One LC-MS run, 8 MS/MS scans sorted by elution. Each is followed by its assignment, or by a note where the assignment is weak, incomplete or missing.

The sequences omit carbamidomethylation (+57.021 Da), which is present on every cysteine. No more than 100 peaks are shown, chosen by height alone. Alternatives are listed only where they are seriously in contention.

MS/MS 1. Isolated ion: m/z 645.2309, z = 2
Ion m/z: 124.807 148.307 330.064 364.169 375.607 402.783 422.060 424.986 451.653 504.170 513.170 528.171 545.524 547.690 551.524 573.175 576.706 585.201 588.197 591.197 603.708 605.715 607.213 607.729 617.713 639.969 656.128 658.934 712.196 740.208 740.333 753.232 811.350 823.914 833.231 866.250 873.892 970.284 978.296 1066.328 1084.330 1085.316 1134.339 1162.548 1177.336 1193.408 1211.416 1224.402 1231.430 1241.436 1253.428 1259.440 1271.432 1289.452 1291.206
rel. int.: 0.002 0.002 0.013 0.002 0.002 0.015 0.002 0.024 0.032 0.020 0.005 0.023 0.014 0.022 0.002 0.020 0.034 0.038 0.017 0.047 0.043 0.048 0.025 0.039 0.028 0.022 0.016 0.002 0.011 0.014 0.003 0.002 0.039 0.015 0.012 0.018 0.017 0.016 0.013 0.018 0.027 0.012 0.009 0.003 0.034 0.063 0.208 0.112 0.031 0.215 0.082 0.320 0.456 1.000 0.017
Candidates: none found
Observed mass: 1288.447 Da

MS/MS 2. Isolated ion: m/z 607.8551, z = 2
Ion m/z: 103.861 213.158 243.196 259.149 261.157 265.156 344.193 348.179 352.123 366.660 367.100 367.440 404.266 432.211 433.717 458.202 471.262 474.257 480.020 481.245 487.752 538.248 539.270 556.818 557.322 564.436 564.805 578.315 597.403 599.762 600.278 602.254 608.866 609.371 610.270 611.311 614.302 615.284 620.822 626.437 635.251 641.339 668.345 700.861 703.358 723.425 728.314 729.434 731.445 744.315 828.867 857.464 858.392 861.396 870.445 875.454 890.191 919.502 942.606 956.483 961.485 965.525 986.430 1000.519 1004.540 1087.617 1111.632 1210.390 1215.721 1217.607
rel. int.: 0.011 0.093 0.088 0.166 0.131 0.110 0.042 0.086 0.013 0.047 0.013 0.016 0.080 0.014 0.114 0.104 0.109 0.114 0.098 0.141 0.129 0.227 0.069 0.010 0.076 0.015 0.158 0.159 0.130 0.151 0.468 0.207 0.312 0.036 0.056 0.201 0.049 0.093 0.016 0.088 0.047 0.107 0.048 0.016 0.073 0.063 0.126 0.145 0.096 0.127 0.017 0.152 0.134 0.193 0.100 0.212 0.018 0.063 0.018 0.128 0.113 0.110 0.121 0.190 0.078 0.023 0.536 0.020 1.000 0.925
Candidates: not identified
Observed mass: 1213.696 Da

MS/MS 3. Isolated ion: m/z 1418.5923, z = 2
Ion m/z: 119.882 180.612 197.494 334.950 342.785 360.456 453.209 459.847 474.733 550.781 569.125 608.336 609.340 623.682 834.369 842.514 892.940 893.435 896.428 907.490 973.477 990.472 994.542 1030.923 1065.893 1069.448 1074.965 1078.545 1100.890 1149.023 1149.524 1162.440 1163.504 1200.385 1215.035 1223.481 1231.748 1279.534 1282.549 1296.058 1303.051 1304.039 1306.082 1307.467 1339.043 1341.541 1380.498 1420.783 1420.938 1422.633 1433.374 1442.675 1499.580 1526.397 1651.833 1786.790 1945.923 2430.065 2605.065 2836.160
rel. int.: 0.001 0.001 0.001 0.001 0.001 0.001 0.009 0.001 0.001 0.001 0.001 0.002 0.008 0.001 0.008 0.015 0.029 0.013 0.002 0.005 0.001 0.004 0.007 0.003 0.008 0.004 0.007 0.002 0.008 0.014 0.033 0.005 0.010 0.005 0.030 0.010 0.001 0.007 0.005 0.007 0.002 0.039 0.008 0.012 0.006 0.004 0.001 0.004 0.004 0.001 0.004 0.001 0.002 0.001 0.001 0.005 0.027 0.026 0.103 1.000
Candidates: unidentified
Observed mass: 2835.170 Da

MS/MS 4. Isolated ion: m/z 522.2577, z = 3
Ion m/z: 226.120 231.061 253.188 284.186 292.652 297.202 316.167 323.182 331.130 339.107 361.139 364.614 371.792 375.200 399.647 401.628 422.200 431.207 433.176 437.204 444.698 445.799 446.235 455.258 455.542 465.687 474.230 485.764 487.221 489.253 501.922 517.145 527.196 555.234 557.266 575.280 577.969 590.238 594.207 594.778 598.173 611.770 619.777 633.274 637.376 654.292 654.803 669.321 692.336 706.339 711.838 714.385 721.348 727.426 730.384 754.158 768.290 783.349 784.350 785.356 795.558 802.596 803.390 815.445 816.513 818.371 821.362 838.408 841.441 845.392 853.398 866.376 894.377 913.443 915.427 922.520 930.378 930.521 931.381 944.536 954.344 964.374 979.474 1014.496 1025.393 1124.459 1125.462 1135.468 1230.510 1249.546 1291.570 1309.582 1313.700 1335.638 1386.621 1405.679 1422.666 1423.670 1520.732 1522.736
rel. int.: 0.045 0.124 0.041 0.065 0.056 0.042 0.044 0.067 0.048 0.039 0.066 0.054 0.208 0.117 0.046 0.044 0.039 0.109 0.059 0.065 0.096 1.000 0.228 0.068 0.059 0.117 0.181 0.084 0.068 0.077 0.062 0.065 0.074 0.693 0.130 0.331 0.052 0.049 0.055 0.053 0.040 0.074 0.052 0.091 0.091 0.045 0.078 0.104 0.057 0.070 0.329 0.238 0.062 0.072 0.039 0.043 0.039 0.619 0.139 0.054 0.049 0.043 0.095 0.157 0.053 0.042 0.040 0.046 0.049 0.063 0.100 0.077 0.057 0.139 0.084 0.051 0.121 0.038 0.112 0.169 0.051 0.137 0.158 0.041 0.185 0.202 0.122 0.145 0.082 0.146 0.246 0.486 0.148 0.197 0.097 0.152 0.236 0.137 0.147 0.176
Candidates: none found
Observed mass: 1563.751 Da

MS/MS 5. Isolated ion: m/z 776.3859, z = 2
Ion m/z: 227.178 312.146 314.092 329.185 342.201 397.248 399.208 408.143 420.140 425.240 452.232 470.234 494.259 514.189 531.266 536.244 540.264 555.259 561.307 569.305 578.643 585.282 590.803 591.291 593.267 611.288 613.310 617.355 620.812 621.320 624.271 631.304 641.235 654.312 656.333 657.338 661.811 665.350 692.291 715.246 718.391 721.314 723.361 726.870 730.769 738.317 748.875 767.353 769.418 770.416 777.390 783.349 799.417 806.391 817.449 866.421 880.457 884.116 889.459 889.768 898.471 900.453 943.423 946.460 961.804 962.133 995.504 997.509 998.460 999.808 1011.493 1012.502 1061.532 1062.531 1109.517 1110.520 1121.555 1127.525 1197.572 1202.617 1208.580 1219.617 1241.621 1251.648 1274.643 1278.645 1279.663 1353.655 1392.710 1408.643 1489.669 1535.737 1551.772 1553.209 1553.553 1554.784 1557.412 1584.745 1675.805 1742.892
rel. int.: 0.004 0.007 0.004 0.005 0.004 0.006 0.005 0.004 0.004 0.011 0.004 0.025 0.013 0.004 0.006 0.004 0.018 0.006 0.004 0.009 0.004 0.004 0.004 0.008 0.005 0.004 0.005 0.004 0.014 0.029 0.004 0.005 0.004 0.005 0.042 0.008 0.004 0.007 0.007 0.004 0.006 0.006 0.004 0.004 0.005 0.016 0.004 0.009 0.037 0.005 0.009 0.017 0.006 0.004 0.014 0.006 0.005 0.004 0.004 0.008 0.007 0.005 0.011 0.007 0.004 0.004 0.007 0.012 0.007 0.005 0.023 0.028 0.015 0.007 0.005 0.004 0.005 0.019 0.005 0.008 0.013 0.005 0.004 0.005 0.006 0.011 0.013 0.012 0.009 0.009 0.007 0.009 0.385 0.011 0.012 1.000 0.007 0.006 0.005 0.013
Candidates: no reliable match
Observed mass: 1550.757 Da

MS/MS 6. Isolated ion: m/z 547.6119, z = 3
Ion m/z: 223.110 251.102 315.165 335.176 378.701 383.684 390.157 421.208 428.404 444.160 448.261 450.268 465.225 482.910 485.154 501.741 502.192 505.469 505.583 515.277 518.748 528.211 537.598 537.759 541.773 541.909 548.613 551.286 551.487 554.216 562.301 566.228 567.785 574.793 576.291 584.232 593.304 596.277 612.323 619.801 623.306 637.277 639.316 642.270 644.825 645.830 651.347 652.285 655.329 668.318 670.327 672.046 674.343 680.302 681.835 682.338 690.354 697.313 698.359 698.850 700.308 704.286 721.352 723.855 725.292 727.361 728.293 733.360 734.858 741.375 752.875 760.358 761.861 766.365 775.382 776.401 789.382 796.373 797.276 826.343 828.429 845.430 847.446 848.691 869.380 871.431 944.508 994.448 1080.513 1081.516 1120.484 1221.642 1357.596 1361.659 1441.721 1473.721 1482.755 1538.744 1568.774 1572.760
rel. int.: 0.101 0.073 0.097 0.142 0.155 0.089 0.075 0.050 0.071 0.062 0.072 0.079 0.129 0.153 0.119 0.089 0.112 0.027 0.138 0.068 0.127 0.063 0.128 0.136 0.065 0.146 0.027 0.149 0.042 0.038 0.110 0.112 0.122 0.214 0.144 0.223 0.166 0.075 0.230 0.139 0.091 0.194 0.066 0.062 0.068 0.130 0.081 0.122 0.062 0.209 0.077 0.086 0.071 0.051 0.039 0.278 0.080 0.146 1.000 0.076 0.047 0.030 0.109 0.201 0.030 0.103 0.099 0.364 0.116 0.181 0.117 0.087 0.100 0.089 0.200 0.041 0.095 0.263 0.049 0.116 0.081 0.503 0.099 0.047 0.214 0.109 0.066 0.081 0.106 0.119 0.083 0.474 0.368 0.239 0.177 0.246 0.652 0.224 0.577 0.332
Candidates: no peptide assigned
Observed mass: 1639.814 Da

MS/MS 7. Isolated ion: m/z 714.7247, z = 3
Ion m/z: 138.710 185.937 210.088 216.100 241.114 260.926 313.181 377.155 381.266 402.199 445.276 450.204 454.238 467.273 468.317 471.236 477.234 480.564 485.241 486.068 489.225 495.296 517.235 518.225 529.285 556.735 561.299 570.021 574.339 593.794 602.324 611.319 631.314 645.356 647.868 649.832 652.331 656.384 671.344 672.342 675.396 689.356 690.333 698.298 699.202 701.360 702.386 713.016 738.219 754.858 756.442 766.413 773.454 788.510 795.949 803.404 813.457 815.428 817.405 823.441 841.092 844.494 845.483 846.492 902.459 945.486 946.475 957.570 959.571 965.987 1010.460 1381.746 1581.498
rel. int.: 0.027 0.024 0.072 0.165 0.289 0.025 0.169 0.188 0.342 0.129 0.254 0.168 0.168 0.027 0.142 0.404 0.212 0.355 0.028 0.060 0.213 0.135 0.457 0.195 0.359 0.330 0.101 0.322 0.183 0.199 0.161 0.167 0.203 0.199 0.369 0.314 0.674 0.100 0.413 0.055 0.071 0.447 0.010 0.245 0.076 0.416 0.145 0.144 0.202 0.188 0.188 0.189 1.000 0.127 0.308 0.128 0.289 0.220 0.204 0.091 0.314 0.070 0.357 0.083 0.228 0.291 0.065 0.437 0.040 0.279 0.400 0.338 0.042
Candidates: not identified
Observed mass: 2141.152 Da

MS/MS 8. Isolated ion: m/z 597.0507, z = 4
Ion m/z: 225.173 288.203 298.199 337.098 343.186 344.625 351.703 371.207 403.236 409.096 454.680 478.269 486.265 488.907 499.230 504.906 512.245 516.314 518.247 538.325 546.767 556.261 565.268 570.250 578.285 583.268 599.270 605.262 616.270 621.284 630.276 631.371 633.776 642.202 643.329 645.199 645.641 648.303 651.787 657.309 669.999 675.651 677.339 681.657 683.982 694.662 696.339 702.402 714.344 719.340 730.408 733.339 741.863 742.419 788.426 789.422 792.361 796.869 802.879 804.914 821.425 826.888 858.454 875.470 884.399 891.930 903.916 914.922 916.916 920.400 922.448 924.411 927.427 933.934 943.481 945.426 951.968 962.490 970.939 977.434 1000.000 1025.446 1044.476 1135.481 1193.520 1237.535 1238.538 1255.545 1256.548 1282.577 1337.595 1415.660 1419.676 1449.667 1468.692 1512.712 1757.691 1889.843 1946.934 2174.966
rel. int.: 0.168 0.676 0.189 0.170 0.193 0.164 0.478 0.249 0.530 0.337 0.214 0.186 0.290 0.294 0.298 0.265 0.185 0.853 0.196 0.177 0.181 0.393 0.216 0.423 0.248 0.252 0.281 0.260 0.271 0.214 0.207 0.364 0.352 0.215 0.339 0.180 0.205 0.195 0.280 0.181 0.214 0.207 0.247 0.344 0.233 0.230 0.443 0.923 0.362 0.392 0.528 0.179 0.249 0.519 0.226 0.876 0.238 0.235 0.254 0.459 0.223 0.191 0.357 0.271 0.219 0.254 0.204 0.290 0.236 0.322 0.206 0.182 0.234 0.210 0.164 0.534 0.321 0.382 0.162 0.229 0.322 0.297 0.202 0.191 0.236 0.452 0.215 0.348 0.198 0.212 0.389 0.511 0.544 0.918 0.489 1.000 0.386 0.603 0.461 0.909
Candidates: no peptide assigned
Observed mass: 2384.174 Da

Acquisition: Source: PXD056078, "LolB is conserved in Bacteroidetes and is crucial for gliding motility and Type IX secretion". Organism of origin: Flavobacterium johnsoniae. Digestion was done with trypsin. The instrument used was timsTOF Pro.